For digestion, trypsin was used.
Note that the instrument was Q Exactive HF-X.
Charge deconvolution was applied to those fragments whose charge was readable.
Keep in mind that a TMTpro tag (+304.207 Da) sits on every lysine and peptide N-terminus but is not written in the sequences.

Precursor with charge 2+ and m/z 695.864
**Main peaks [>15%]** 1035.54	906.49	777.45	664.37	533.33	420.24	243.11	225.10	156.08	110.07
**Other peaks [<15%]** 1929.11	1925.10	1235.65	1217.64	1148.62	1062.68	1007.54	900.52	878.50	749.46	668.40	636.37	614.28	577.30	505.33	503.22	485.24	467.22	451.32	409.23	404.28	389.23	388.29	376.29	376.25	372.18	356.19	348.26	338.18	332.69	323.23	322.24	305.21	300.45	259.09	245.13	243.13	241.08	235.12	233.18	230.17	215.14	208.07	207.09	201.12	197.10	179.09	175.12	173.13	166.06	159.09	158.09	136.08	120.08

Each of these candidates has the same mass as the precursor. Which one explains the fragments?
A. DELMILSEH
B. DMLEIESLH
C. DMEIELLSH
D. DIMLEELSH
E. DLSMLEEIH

Option D. Number of matched b and y ions: 5 for A, 8 for B, 7 for C, 13 for D and 4 for E.

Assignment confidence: confident
Annotated peaks:
- immonium H, 110.07
- y1, 156.08
- int. LS-CO, 173.13
- int. LS, 201.12
- int. LE-CO, 215.14
- y2-H2O, 225.10
- int. EE-H2O, 241.08
- y2, 243.11
- int. LE, 243.13
- int. IM, 245.13
- int. EE, 259.09
- intact tag, 305.21
- y3-H2O, 338.18
- y3, 356.19
- int. LEE, 372.18
- b1, 420.24
- y4-H2O, 467.22
- y4, 485.24
- int. MLEE, 503.22
- a2, 505.33
- b2, 533.33
- y5, 614.28
- a3, 636.37
- b3, 664.37
- a4, 749.46
- b4, 777.45
- a5, 878.50
- b5, 906.49
- a6, 1007.54
- b6, 1035.54
- b7, 1148.62
- b8-H2O, 1217.64
- b8, 1235.65